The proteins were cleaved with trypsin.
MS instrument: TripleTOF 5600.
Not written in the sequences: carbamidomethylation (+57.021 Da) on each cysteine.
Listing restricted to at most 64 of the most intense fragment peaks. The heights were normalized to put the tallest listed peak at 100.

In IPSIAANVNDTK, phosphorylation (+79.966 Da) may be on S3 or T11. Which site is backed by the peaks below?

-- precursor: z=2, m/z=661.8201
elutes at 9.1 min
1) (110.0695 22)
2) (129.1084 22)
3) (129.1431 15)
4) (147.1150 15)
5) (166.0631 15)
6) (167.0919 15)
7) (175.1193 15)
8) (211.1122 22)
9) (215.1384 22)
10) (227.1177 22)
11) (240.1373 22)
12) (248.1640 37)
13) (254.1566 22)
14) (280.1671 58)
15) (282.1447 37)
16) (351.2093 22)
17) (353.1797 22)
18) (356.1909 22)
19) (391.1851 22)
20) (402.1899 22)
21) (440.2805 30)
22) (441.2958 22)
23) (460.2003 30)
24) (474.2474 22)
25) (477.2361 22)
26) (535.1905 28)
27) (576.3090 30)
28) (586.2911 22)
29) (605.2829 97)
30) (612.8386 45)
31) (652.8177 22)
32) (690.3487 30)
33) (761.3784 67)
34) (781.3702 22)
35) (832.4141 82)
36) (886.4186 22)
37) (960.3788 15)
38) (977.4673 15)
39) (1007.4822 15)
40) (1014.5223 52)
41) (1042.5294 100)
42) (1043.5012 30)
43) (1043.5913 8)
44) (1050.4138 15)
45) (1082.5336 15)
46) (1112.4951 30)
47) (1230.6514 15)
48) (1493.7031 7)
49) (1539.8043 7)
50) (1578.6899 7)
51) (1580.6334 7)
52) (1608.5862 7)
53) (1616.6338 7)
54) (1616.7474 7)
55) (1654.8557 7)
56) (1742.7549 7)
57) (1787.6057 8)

Judged by y2 at 248.1640, y7 at 761.3784 and y8 at 832.4141, the fit is to S3 and not to T11. S3 is the site: IPS[Phospho]IAANVNDTK.

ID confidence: 99%
Matched peaks: 605.2829 is y11^2, 832.4141 is y8, 761.3784 is y7, 280.1671 is b3-H3PO4, 1014.5223 is y10-H3PO4, 612.8386 is precursor-H3PO4^2, 248.1640 is y2, 460.2003 is y4-NH3, 576.3090 is y5, 690.3487 is y6, 1112.4951 is y10, 477.2361 is y4, 652.8177 is precursor-H2O^2, 147.1150 is y1